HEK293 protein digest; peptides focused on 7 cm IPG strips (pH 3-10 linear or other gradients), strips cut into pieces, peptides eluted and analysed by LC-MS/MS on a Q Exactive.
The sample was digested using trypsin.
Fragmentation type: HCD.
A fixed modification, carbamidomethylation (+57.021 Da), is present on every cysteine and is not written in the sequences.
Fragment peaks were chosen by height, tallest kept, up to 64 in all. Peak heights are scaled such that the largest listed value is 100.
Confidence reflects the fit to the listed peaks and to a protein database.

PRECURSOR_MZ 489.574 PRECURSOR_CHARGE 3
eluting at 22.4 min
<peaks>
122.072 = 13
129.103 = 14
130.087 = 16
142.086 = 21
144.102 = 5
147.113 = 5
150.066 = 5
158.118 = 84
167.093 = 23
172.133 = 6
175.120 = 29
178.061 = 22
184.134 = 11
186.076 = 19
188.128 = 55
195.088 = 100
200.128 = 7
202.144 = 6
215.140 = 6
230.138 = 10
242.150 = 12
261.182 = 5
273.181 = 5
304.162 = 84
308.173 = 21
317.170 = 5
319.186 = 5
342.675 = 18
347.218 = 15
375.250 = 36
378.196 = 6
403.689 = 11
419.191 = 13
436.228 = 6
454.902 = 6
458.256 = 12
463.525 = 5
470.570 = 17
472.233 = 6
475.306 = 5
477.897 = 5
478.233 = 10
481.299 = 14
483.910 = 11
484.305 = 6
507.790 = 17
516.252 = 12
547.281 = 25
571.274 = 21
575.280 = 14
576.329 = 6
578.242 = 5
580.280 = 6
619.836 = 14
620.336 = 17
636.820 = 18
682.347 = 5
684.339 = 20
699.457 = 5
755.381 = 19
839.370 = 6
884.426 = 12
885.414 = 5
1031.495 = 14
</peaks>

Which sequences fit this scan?
GHIQFEAHKDER [near certain]

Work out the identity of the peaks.
175.120 -> y_1 | 304.162 -> y_2 | 419.191 -> y_3 | 547.281 -> y_4 | 684.339 -> y_5 | 342.675 -> y_5(2+) | 755.381 -> y_6 | 378.196 -> y_6(2+) | 884.426 -> y_7 | 1031.495 -> y_8 | 516.252 -> y_8(2+) | 580.280 -> y_9(2+) | 636.820 -> y_10(2+) | 470.570 -> y_11(3+) | 195.088 -> b_2 | 308.173 -> b_3 | 436.228 -> b_4 | 571.274 -> y_9-H2O(2+) | 167.093 -> a_2 | 242.150 -> internal IQ